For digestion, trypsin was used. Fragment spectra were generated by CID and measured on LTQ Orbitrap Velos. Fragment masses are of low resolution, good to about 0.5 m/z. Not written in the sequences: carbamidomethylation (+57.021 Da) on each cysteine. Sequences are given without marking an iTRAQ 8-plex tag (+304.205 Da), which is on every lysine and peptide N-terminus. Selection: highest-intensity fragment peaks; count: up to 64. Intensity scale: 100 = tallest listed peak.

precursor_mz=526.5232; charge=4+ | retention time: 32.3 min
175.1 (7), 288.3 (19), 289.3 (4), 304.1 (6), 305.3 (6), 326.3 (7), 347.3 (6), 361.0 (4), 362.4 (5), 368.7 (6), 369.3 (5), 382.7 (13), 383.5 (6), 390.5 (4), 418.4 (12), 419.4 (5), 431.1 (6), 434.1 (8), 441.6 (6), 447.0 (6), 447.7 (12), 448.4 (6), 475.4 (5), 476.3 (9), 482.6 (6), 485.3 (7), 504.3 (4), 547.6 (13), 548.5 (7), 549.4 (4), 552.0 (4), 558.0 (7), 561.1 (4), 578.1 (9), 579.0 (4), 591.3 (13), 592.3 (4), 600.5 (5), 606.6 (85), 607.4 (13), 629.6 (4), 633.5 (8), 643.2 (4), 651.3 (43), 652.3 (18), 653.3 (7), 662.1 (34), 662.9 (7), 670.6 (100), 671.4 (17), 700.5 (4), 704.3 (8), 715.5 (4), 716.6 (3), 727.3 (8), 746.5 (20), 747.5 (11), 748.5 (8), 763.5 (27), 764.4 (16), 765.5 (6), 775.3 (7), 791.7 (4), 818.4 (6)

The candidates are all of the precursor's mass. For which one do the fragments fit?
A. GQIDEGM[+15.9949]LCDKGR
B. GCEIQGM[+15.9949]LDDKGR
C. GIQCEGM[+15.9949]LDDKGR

GCEIQGM[+15.9949]LDDKGR, choice B.

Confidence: 99%
Annotation:
175.1	y1
578.1	y7^2
606.6	y8^2
670.6	y9^2
362.4	b1
651.3	b3
382.7	b4^2
746.5	b4-H2O
447.7	y5^2 or y9^3
652.3	b3+i
747.5	b4-H2O+i